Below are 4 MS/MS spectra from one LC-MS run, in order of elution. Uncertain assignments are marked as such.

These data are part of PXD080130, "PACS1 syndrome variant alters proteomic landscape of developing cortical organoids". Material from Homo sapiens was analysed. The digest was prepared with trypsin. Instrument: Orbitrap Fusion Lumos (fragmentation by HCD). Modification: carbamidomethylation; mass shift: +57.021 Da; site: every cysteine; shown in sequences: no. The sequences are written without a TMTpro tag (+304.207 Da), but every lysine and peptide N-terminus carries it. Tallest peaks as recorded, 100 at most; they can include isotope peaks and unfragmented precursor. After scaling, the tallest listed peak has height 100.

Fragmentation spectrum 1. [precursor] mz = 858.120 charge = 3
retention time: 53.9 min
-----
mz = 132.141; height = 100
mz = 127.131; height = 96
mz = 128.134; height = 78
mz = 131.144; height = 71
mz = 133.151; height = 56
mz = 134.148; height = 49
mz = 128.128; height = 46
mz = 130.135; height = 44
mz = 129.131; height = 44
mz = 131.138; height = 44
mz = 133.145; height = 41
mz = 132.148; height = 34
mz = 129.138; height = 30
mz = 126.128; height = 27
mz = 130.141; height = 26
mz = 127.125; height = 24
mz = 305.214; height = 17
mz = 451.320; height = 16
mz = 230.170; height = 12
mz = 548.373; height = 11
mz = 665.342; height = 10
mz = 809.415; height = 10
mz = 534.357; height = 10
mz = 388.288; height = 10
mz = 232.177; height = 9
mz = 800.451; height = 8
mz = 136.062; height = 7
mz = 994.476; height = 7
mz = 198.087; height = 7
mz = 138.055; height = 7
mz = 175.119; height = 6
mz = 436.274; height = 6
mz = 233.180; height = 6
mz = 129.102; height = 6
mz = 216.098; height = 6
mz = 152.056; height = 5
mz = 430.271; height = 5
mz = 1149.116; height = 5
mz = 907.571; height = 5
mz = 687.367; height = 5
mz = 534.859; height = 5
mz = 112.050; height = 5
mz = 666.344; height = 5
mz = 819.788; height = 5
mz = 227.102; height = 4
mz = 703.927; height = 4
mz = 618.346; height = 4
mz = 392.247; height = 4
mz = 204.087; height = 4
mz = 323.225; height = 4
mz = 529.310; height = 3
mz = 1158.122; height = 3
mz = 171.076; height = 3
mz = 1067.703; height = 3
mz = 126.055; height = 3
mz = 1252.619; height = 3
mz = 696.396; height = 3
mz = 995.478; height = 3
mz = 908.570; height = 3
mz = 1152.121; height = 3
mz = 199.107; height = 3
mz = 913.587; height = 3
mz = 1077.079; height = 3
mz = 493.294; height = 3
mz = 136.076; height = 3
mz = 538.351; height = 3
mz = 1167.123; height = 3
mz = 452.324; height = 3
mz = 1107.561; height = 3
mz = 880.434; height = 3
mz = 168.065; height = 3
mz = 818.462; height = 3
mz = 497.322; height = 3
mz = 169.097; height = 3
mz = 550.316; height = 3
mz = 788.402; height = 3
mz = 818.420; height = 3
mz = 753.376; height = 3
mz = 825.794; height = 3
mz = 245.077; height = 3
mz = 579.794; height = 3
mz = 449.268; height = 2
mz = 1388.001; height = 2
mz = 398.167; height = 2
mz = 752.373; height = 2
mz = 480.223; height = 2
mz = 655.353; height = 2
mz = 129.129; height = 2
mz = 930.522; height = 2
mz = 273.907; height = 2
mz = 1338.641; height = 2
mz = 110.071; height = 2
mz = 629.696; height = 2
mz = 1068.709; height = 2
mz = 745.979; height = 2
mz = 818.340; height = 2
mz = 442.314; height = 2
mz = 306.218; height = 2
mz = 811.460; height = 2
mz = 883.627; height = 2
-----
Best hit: STGDSQNLGSSS[Phospho]PSKK (prob. 75%); or STGDSQNLGS[Phospho]SSPSKK (prob. 15%); or STGDSQNLGSS[Phospho]SPSKK (prob. 10%)
Peaks accounted for (first sequence): 126.13 (reporter) | 127.13 (reporter) | 127.13 (reporter) | 128.13 (reporter) | 128.13 (reporter) | 129.13 (reporter) | 129.13 (reporter) | 129.14 (reporter) | 130.14 (reporter) | 130.14 (reporter) | 131.14 (reporter) | 131.14 (reporter) | 132.14 (reporter) | 132.15 (reporter) | 133.15 (reporter) | 133.15 (reporter) | 134.15 (reporter) | 305.21 (intact tag) | 306.22 (intact tag+i) | 392.25 (b1) | 442.31 (y2²⁺) | 451.32 (y1) | 452.32 (y1+i) | 493.29 (b2) | 534.36 (y4²⁺) | 534.86 (y4²⁺+i) | 550.32 (b3) | 665.34 (b4) | 666.34 (b4+i) | 752.37 (b5) | 880.43 (b6) | 883.63 (y2) | 994.48 (b7) | 995.48 (b7+i) | 1067.70 (y4) | 1068.71 (y4+i) | 1107.56 (b8) | 1338.64 (b11)

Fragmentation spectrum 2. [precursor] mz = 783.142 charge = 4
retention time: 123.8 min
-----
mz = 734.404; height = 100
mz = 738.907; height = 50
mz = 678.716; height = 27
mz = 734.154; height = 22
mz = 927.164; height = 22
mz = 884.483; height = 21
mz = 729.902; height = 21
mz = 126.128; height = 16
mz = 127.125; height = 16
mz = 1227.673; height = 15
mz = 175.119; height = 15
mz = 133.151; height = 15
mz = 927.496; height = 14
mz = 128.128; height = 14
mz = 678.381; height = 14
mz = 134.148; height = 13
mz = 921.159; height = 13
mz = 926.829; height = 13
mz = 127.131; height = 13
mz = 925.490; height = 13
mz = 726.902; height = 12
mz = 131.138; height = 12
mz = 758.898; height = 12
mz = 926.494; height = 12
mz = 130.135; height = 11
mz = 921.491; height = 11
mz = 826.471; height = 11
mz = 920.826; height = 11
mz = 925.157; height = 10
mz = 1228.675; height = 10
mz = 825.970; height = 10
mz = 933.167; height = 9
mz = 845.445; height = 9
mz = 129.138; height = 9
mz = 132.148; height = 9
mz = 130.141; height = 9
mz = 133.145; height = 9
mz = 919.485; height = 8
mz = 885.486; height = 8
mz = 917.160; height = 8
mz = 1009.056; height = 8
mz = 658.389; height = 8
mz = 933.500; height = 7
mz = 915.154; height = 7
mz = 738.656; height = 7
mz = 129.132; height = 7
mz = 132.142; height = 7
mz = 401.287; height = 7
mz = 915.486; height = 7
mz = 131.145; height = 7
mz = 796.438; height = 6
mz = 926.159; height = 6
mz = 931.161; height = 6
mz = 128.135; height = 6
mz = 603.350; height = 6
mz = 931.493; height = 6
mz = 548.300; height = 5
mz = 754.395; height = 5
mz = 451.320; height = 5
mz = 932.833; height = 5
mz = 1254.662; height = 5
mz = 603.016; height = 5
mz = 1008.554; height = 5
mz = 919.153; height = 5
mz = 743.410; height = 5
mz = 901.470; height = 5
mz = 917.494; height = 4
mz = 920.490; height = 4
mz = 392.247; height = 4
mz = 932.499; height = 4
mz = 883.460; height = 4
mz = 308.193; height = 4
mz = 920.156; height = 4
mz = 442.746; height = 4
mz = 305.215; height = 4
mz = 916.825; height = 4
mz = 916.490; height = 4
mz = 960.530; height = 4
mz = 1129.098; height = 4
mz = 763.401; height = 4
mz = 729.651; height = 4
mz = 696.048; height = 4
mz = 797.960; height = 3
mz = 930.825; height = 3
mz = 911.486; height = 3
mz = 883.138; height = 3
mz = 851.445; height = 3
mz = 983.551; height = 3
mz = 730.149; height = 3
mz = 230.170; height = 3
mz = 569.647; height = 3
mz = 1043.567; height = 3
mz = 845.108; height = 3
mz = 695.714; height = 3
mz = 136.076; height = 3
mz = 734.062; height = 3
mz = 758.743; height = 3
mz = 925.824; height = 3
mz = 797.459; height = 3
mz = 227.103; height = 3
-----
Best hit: SS[Phospho]SLGNS[Phospho]PERGPLRPFVPEQELLR (prob. 50%); or SSS[Phospho]LGNS[Phospho]PERGPLRPFVPEQELLR (prob. 45%)
Peaks accounted for (first sequence): 126.13 (reporter) | 127.13 (reporter) | 127.13 (reporter) | 128.13 (reporter) | 128.14 (reporter) | 129.13 (reporter) | 129.14 (reporter) | 130.14 (reporter) | 130.14 (reporter) | 131.14 (reporter) | 131.15 (reporter) | 132.14 (reporter) | 132.15 (reporter) | 133.15 (reporter) | 133.15 (reporter) | 134.15 (reporter) | 175.12 (y1) | 305.22 (intact tag) | 392.25 (b1) | 401.29 (y3) | 442.75 (y7²⁺) | 548.30 (b3-H3PO4) | 603.02 (y15³⁺) | 603.35 (y15³⁺+i) | 658.39 (y5) | 678.38 (y17³⁺) | 678.72 (y17³⁺+i) | 797.46 (y13²⁺) | 797.96 (y13²⁺+i) | 825.97 (y14²⁺) | 826.47 (y14²⁺+i) | 884.48 (y7) | 885.49 (y7+i) | 983.55 (y8) | 1008.55 (y17-NH3²⁺) | 1009.06 (y17-NH3²⁺+i) | 1227.67 (y10) | 1228.68 (y10+i)

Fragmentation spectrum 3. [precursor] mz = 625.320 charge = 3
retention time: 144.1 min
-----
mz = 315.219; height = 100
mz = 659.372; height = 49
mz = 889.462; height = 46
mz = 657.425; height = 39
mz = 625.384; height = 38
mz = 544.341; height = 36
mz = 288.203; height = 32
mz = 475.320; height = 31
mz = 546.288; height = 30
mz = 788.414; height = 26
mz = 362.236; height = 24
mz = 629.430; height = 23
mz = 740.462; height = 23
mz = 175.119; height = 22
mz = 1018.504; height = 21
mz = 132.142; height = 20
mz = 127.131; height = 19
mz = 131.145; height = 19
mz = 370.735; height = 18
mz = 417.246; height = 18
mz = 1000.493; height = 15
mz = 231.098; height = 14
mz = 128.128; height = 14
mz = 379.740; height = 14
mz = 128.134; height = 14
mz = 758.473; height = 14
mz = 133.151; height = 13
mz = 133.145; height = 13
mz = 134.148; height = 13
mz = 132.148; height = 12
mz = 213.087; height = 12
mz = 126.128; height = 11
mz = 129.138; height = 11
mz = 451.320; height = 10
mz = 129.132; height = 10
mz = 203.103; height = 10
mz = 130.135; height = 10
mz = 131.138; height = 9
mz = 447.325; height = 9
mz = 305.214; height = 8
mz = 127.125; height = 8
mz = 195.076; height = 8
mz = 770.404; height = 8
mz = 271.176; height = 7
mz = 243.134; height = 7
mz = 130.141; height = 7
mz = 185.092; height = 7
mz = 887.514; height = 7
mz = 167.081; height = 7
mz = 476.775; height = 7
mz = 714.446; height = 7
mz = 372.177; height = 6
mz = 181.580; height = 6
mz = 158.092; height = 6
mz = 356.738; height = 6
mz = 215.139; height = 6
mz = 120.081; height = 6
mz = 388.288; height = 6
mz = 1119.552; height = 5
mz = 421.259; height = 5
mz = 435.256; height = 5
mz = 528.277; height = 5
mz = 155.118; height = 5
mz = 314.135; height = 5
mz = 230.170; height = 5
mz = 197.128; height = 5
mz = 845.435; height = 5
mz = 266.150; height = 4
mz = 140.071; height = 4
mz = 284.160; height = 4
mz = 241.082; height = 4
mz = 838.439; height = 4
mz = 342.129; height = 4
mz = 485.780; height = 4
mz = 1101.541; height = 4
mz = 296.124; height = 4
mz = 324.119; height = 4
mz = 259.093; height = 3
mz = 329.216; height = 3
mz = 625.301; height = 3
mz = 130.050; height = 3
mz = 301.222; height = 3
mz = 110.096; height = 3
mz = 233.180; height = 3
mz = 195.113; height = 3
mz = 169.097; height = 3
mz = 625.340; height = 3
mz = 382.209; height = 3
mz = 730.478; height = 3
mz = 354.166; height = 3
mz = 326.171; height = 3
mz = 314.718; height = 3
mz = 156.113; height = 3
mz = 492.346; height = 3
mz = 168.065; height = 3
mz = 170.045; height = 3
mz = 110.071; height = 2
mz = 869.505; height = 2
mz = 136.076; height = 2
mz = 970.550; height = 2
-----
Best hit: GLS[Phospho]LTETELEELR (prob. 99%)
Share of listed intensity explained: 65%
Stretches of unproven order: S3-L4
Peaks accounted for: 126.13 (reporter) | 127.13 (reporter) | 127.13 (reporter) | 128.13 (reporter) | 128.13 (reporter) | 129.13 (reporter) | 129.14 (reporter) | 130.14 (reporter) | 130.14 (reporter) | 131.14 (reporter) | 131.15 (reporter) | 132.14 (reporter) | 132.15 (reporter) | 133.15 (reporter) | 133.15 (reporter) | 134.15 (reporter) | 158.09 (y1-NH3) | 175.12 (y1) | 197.13 (internal-LT-H2O) | 203.10 (internal-TE-CO) | 213.09 (internal-TE-H2O) | 215.14 (internal-LT) | 231.10 (internal-TE) | 241.08 (internal-EE-H2O) | 243.13 (internal-EL) | 259.09 (internal-EE) | 271.18 (y2-NH3) | 288.20 (y2) | 305.21 (intact tag) | 354.17 (internal-ELE-H2O) | 362.24 (b1) | 372.18 (internal-ELE) | 417.25 (y3) | 447.33 (a2) | 475.32 (b2) | 528.28 (y4-H2O) | 544.34 (b3-H3PO4) | 546.29 (y4) | 657.43 (b4-H3PO4) | 659.37 (y5) | 758.47 (b5-H3PO4) | 770.40 (y6-H2O) | 788.41 (y6) | 838.44 (b5-H2O) | 887.51 (b6-H3PO4) | 889.46 (y7) | 1000.49 (y8-H2O) | 1018.50 (y8) | 1101.54 (y9-H2O) | 1119.55 (y9)

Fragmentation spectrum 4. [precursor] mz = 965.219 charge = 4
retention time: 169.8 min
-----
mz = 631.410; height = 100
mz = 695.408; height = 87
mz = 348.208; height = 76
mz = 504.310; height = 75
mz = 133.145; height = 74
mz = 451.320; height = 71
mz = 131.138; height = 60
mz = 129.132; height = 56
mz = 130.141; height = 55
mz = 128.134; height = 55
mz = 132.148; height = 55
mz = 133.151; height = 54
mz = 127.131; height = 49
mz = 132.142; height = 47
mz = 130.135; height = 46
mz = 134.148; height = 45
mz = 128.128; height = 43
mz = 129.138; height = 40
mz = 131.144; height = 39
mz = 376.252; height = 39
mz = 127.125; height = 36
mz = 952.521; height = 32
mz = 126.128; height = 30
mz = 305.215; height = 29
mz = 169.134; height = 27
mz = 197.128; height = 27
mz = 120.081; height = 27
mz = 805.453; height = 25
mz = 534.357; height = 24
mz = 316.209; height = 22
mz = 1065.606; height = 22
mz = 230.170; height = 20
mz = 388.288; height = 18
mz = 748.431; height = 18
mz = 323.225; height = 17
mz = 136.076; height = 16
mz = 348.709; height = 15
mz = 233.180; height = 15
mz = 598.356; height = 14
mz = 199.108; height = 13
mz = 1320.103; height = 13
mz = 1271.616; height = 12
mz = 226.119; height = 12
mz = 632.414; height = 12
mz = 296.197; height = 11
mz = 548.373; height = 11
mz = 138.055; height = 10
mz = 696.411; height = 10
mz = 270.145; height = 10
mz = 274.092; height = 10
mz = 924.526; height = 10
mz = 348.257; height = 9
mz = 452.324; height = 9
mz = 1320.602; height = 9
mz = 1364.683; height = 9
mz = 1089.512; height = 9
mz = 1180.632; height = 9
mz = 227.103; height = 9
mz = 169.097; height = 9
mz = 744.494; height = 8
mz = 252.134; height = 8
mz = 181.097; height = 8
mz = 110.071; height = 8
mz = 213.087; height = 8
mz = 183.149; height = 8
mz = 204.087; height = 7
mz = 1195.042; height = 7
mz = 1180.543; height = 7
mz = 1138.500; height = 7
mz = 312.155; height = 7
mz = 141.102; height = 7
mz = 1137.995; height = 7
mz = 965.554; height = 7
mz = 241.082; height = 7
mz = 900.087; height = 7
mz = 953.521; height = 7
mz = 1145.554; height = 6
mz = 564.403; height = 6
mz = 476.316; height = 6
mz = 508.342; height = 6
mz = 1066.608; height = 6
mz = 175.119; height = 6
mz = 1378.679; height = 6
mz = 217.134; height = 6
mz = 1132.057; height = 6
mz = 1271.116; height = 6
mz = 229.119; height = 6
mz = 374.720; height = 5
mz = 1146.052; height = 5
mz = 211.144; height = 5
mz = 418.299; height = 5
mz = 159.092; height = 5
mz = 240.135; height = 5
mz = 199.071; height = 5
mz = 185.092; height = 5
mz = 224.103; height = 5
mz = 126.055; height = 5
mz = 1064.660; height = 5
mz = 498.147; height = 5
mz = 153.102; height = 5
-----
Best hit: AQPFGFIDS[Phospho]DT[Phospho]DAEEERIPATPVVIPM[Oxidation]K (prob. 75%); or AQPFGFIDS[Phospho]DTDAEEERIPAT[Phospho]PVVIPM[Oxidation]K (prob. 15%); or AQPFGFIDSDT[Phospho]DAEEERIPAT[Phospho]PVVIPM[Oxidation]K (prob. 5%)
Peaks accounted for (first sequence): 120.08 (Imm-F) | 126.13 (reporter) | 127.13 (reporter) | 127.13 (reporter) | 128.13 (reporter) | 128.13 (reporter) | 129.13 (reporter) | 129.14 (reporter) | 130.14 (reporter) | 130.14 (reporter) | 131.14 (reporter) | 131.14 (reporter) | 132.14 (reporter) | 132.15 (reporter) | 133.15 (reporter) | 133.15 (reporter) | 134.15 (reporter) | 141.10 (internal-PA-CO) | 169.10 (internal-PA) | 169.13 (internal-PV-CO) | 181.10 (internal-TP-H2O) | 183.15 (internal-IP-CO) | 197.13 (internal-PV) | 199.11 (internal-TP) | 211.14 (internal-IP) | 226.12 (internal-QP) | 229.12 (internal-ID) | 252.13 (internal-PAT-H2O) | 270.15 (internal-PAT) | 296.20 (internal-PVV) | 305.22 (intact tag) | 316.21 (y3-CH4SO²⁺) | 348.21 (y3²⁺) | 348.26 (a1) | 348.71 (y3²⁺+i) | 376.25 (b1) | 451.32 (y1) | 452.32 (y1+i) | 476.32 (a2) | 504.31 (b2) | 534.36 (y2-CH4SO) | 598.36 (y2) | 631.41 (y3-CH4SO) | 632.41 (y3-CH4SO+i) | 695.41 (y3) | 696.41 (y3+i) | 744.49 (y4-CH4SO) | 748.43 (b4) | 805.45 (b5) | 924.53 (a6) | 952.52 (b6) | 953.52 (b6+i) | 1065.61 (b7) | 1066.61 (b7+i) | 1138.00 (b17-H3PO4²⁺) | 1138.50 (b17-H3PO4²⁺+i) | 1180.63 (b8) | 1364.68 (b10-H3PO4)